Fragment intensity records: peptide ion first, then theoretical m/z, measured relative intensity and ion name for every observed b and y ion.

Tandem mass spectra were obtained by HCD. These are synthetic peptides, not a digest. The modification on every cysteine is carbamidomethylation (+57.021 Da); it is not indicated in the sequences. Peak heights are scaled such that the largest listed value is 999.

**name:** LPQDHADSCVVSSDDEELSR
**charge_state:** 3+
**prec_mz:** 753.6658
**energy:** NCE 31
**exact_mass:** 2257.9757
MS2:
175.12[68] (y1)
211.14[25] (b2)
262.15[85] (y2)
375.24[86] (y3)
389.18[21] (b7²⁺)
432.70[36] (b8²⁺)
475.71[21] (y8²⁺)
504.28[95] (y4)
512.71[275] (b9²⁺)
519.22[22] (y9²⁺)
562.25[136] (b10²⁺)
568.76[26] (y10²⁺)
591.29[44] (b5)
611.78[32] (b11²⁺)
633.32[137] (y5)
655.30[35] (b12²⁺)
662.33[52] (b6)
748.35[225] (y6)
777.35[65] (b7)
863.37[241] (y7)
864.38[131] (b8)
950.41[409] (y8)
1024.42[242] (b9)
1037.44[999] (y9)
1073.45[20] (y19²⁺)
1123.48[265] (b10)
1136.51[381] (y10)
1222.55[70] (b11)
1235.57[36] (y11)

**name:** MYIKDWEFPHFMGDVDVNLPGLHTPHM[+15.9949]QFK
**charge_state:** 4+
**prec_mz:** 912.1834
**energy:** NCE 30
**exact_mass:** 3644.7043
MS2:
147.11[101] (y1)
294.18[94] (y2)
295.11[999] (b2)
408.20[177] (b3)
422.24[79] (y3)
521.25[83] (y8²⁺)
569.28[150] (y4)
651.32[208] (b5)
654.83[646] (y11²⁺)
655.33[589] (y17³⁺)
674.31[460] (b10²⁺)
706.33[169] (y5)
747.85[224] (b11²⁺)
803.39[482] (y6)
817.93[180] (y14²⁺)
899.39[171] (b14²⁺)
904.43[370] (y7)
914.77[106] (b23³⁺)
966.44[312] (b7)
1006.44[287] (b16²⁺)
1011.00[176] (y18²⁺)
1037.48[120] (y26³⁺)
1041.49[121] (y8)
1076.52[175] (y19²⁺)
1080.18[143] (y27³⁺)
1113.00[171] (b18²⁺)
1113.51[524] (b8)
1169.54[175] (b19²⁺)
1211.60[161] (y10)
1308.65[475] (y11)

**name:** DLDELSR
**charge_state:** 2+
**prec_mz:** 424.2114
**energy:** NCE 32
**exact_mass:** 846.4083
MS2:
175.12[93] (y1)
229.12[141] (b2)
262.15[107] (y2)
344.15[40] (b3)
375.24[199] (y3)
473.19[3] (b4)
504.28[345] (y4)
619.30[999] (y5)
732.39[14] (y6)

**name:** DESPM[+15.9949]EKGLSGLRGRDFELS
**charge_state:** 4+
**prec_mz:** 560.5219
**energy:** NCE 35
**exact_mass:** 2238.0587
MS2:
106.05[477] (y1)
219.13[107] (y2)
245.08[633] (b2)
332.11[22] (b3)
490.25[44] (y8²⁺)
512.28[43] (y14³⁺)
604.31[280] (y16³⁺)
618.82[161] (y11²⁺)
636.66[999] (y17³⁺)
665.67[855] (y18³⁺)
675.36[121] (y12²⁺)
703.87[391] (y13²⁺)
767.92[162] (y14²⁺)
832.44[278] (y15²⁺)
905.96[77] (y16²⁺)

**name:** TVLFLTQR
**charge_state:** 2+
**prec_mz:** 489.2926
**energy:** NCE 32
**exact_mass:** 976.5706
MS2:
175.12[74] (y1)
201.12[492] (b2)
303.18[23] (y2)
314.21[96] (b3)
332.69[7] (y5²⁺)
389.23[11] (y6²⁺)
404.23[153] (y3)
461.28[8] (b4)
517.31[363] (y4)
664.38[593] (y5)
777.46[999] (y6)
876.53[16] (y7)

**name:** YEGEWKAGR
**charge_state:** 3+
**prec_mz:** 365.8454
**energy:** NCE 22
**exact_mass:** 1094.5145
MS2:
152.09[2] (y3²⁺)
175.12[49] (y1)
216.14[20] (y4²⁺)
232.14[46] (y2)
293.11[121] (b2)
303.18[219] (y3)
309.18[243] (y5²⁺)
350.13[18] (b3)
373.70[25] (y6²⁺)
402.21[999] (y7²⁺)
431.27[105] (y4)
466.73[765] (y8²⁺)
479.18[23] (b4)
617.35[82] (y5)
665.26[7] (b5)
746.39[7] (y6)

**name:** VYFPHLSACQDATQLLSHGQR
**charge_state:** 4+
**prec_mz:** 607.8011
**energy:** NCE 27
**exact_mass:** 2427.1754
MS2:
175.12[33] (y1)
249.13[18] (y4²⁺)
263.14[378] (b2)
292.65[32] (y5²⁺)
303.18[11] (y2)
349.19[31] (y6²⁺)
360.20[72] (y3)
379.21[10] (b6²⁺)
405.73[32] (y7²⁺)
410.21[15] (b3)
451.90[13] (y12³⁺)
469.76[40] (y8²⁺)
497.26[104] (y4)
505.24[55] (y13³⁺)
520.29[121] (y9²⁺)
555.80[132] (y10²⁺)
584.29[218] (y5)
595.63[12] (y16³⁺)
613.32[228] (y11²⁺)
641.31[902] (y17³⁺)
659.80[37] (b11²⁺)
673.67[880] (y18³⁺)
677.35[149] (y12²⁺)
697.37[188] (y6)
722.69[999] (y19³⁺)
757.36[87] (y13²⁺)
777.04[477] (y20³⁺)
792.88[82] (y14²⁺)
810.46[115] (y7)
836.40[314] (y15²⁺)
892.94[180] (y16²⁺)
915.47[30] (b8)
938.52[42] (y8)
961.47[77] (y17²⁺)
1009.99[86] (y18²⁺)
1039.56[30] (y9)
1075.50[13] (b9)
1110.60[15] (y10)

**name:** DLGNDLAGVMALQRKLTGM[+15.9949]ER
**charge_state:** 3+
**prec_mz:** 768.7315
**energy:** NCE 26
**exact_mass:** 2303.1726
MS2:
175.12[51] (y1)
229.12[322] (b2)
286.14[116] (b3)
400.18[109] (b4)
515.21[210] (b5)
609.27[56] (y5)
628.29[141] (b6)
659.87[58] (y11²⁺)
699.33[92] (b7)
725.39[266] (y12²⁺)
774.92[81] (y13²⁺)
803.43[963] (y14²⁺)
838.95[999] (y15²⁺)
895.49[551] (y16²⁺)
953.01[427] (y17²⁺)
1006.55[111] (y8)
1010.03[192] (y18²⁺)
1038.54[736] (y19²⁺)

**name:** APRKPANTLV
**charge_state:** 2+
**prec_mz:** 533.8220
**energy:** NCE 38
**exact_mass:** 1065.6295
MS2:
118.09[144] (y1)
169.10[239] (b2)
231.17[525] (y2)
325.20[257] (b3)
368.22[332] (b7²⁺)
418.74[899] (b8²⁺)
453.29[745] (b4)
475.28[223] (b9²⁺)
550.35[140] (b5)
621.38[741] (b6)
735.43[999] (b7)
836.47[403] (b8)

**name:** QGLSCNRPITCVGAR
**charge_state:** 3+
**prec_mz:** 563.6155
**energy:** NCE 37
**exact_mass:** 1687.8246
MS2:
175.12[454] (y1)
186.09[53] (b2)
303.18[138] (y3)
402.25[128] (y4)
437.23[27] (y8²⁺)
515.28[46] (y9²⁺)
562.28[194] (y5)
564.28[999] (b10²⁺)
572.31[293] (y10²⁺)
644.30[30] (b11²⁺)
652.32[348] (y11²⁺)
663.32[250] (y6)
695.84[704] (y12²⁺)
752.38[278] (y13²⁺)
780.89[222] (y14²⁺)
873.46[358] (y8)

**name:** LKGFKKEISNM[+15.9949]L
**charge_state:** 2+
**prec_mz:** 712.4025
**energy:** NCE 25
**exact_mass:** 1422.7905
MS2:
242.19[337] (b2)
279.14[347] (y2)
393.18[143] (y3)
480.21[167] (y4)
574.37[183] (b5)
591.81[382] (y10²⁺)
646.86[999] (b11²⁺)
655.86[716] (y11²⁺)
850.43[171] (y7)
944.59[243] (b8)
1145.67[384] (b10)
1182.62[731] (y10)

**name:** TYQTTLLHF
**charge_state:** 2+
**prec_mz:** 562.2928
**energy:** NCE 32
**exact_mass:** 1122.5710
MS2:
166.09[194] (y1)
265.12[434] (b2)
303.15[999] (y2)
393.18[116] (b3)
416.23[254] (y3)
529.31[201] (y4)
630.36[222] (y5)
731.41[698] (y6)
859.47[491] (y7)

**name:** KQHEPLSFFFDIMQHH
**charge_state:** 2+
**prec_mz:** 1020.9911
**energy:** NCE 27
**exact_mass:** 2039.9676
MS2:
156.08[334] (y1)
257.16[81] (b2)
293.14[254] (y2)
394.22[200] (b3)
421.19[102] (y3)
523.26[999] (b4)
552.23[164] (y4)
665.32[319] (y5)
688.84[52] (b11²⁺)
733.40[94] (b6)
745.38[108] (b12²⁺)
759.86[37] (y12²⁺)
780.35[61] (y6)
810.90[45] (b13²⁺)
820.43[79] (b7)
874.93[104] (b14²⁺)
892.91[523] (y14²⁺)
927.41[67] (y7)
943.46[452] (b15²⁺)
956.94[109] (y15²⁺)
967.50[120] (b8)
1074.48[92] (y8)
1221.55[91] (y9)
1376.66[95] (b11)
1518.72[215] (y12)